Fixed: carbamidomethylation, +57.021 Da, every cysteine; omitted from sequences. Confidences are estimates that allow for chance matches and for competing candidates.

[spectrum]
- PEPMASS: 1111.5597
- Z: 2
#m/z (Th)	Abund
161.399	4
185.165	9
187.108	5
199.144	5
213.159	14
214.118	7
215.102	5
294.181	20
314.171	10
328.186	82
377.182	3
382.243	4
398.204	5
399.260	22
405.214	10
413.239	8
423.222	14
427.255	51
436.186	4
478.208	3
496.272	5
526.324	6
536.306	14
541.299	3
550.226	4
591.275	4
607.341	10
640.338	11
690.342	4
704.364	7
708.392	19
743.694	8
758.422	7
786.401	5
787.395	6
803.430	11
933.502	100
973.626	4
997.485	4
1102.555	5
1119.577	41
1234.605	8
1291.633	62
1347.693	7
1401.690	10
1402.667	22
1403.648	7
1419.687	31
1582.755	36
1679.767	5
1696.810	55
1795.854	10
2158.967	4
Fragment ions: -
Likeliest peptide: none found
Observed mass: 2221.105 Da

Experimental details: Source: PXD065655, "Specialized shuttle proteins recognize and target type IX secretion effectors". Biological source: Flavobacterium johnsoniae. The study asks which PorP/SprF-like shuttle proteins recognize Type B C-terminal domains (CTDs) of type IX secretion substrates in Flavobacterium johnsoniae. Strains producing sfGFP fused to various CTDs, or periplasmic sfGFP as a control, were cross-linked and anti-GFP pull-downs were analysed by label-free quantitative proteomics, with three biological replicates each injected three times. Recorded for this sample: strain: CJ1827 (streptomycin-resistant derivative of ATCC 17061); material: cell lysate; medium: Casitone Yeast Extract (CYE); extract: anti-GFP co-immunoprecipitation after DSSO cross-linking. Digested with trypsin. These spectra were measured on Q Exactive Plus. Peaks come from MaxQuant's processed lists, in which most multiply charged fragments are given as 1+.